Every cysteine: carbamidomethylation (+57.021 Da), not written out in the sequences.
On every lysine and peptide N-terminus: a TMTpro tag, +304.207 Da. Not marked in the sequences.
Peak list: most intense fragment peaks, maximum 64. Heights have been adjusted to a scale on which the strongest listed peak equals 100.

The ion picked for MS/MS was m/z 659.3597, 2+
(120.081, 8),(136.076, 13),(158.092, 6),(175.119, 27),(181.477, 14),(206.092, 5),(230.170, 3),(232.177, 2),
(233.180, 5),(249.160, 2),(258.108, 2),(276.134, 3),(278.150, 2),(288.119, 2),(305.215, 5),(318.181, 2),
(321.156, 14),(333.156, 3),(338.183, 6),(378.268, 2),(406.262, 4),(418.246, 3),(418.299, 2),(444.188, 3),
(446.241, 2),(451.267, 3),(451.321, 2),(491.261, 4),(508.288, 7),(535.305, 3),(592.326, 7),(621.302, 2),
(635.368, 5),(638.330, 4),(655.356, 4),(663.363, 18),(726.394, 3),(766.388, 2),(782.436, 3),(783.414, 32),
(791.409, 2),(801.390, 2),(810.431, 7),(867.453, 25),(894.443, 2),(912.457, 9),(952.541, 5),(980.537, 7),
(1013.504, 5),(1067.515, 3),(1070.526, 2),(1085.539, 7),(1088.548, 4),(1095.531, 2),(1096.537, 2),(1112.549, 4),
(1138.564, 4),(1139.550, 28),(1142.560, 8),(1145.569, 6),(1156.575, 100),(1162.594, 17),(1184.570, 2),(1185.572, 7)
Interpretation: TEGAFGLYR
Confidence: 99%
Other contenders: -
Modifications: only the fixed ones | Formula: C54[13C]7H93N13[15N]2O17 | Bonds covered: 8 of 8 | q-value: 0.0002 | Observed mass: 1316.705 Da
Matched peaks:
- y7, 783.41
- y1, 175.12
- b6, 867.45
- b4, 663.36
- y2-17, 321.16
- Y immonium, 136.08
- y8, 912.46
- F immonium, 120.08
- b5, 810.43
- b3, 592.33
- y4, 508.29
- b7, 980.54
- y1-17, 158.09
- y2, 338.18
- a7, 952.54
- tag ion, 305.22
- a4, 635.37
- b1, 406.26
- y4-17, 491.26
- y5, 655.36
- y5-17, 638.33
- b2, 535.31
- GAF internal, 276.13
- GAFG internal, 333.16
- a5, 782.44
- y6, 726.39
- y3, 451.27
- FGL internal, 318.18
- y7-17, 766.39
- a1, 378.27
- y8-18, 894.44
- EGA internal, 258.11

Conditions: The study's record names Homo sapiens and Mus musculus. Conditions of this sample: run type: fraction series; material: hippocampus; tmt channels: wild type and Crbn knockout mice (4 each); fraction: 10. The proteins underwent trypsin digestion. Fragmentation: HCD; instrument: Orbitrap Eclipse.